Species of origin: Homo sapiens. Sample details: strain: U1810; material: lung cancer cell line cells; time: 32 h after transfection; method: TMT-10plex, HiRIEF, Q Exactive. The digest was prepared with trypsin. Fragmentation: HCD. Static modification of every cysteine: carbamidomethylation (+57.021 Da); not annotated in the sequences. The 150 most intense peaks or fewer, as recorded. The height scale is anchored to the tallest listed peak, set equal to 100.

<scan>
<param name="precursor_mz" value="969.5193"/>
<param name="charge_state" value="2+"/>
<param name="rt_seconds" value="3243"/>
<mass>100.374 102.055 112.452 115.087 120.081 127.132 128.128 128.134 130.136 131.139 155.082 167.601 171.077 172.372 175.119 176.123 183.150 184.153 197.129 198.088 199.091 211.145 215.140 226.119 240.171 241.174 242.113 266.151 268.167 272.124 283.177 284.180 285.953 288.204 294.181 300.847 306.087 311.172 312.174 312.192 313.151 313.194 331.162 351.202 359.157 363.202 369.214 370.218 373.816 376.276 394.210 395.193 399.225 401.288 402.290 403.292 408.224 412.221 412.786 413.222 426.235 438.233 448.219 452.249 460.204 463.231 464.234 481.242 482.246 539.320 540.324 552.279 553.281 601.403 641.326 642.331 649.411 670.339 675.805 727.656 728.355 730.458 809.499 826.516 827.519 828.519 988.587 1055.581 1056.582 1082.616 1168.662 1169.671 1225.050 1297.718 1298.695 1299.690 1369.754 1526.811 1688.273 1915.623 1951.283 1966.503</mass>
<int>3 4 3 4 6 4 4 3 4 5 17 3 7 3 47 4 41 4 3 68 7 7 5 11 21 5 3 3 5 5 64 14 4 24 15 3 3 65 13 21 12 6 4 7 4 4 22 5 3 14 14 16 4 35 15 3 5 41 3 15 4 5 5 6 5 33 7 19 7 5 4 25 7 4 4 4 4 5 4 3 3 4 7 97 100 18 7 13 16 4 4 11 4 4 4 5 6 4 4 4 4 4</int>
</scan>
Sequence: [Carbamyl]-GPITSAAELNDPQSILLR
Match confidence: 99%
Next best: none in contention
Chemical formula: C83H140N24O29 | Monoisotopic mass: 1937.0218 Da | Precursor mass error: +1.2 ppm | Share of listed intensity explained: 73% | Bonds covered: 11 of 17 | Protein: Endoglin (ENG, P17813) | Measured neutral mass: 1937.024 Da | Order not fixed by the main ion series: G1-P2, S5-A7, N10-D11, P12-Q13, S14-I15
Ion assignments: 175.119 -> y1, 288.204 -> y2, 401.288 -> y3, 601.403 -> y5, 826.516 -> y7, 1055.581 -> y9, 1168.662 -> y10, 1297.718 -> y11, 1526.811 -> y14, 198.088 -> b2, 311.172 -> b3, 412.221 -> b4, 641.326 -> b7, 394.210 -> b4-H2O, 481.242 -> b5-H2O, 552.279 -> b6-H2O, 283.177 -> a3, 183.150 -> internal PI-CO, 197.129 -> internal IT-H2O, 211.145 -> internal PI, 215.140 -> internal IT, 226.119 -> internal PQ, 272.124 -> internal AAE, 294.181 -> internal PIT-H2O, 312.192 -> internal PIT, 313.151 -> internal PQS, 331.162 -> internal TSAA, 359.157 -> internal SAAE, 399.225 -> internal PITS, 426.235 -> internal PQSI, 539.320 -> internal PQSIL, 102.055 -> Imm-E, 176.123 -> y1 isotope, 184.153 -> internal PI-CO isotope, 199.091 -> b2 isotope, 284.180 -> a3 isotope, 312.174 -> b3 isotope, 313.194 -> internal PIT isotope, 402.290 -> y3 isotope, 403.292 -> y3 2nd isotope, 413.222 -> b4 isotope, 482.246 -> b5-H2O isotope, 553.281 -> b6-H2O isotope, 827.519 -> y7 isotope, 828.519 -> y7 2nd isotope, 1056.582 -> y9 isotope